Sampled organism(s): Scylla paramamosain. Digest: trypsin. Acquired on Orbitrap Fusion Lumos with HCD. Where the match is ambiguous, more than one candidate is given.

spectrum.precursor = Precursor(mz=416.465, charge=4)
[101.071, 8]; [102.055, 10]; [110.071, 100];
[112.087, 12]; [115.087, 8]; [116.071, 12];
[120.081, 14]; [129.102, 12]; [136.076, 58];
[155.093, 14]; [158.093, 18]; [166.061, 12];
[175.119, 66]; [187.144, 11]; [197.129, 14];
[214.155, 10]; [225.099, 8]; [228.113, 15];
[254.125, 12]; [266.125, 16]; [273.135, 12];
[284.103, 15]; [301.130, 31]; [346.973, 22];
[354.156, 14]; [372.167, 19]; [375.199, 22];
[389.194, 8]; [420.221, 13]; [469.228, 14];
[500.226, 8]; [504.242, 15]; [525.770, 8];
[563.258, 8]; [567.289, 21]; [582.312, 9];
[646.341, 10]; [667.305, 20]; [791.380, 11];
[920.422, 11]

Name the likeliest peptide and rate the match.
{"AYHQLLNRYEAER": "99%"}

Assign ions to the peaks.
101.071 = imm. Q; 102.055 = imm. E; 110.071 = imm. H; 112.087 = imm. R-NH3; 136.076 = imm. Y; 158.093 = y1-NH3; 175.119 = y1; 266.125 = HQ internal; 273.135 = YH-CO internal; 301.130 = YH internal; 354.156 = b3-H2O; 372.167 = b3; 375.199 = y3; 469.228 = y7++; 500.226 = b4; 504.242 = y4; 525.770 = y8++; 563.258 = NRYE internal; 582.312 = y9++; 646.341 = y10++; 667.305 = y5; 920.422 = y7-NH3

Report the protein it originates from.
Cryptocyanin (O3P69_003807, A0AAW0UFM7), residues 264 to 276; it is shared, with other genes numbering 6.

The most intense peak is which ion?
The signal at m/z 110.071 is annotated imm. H: the immonium ion of histidine.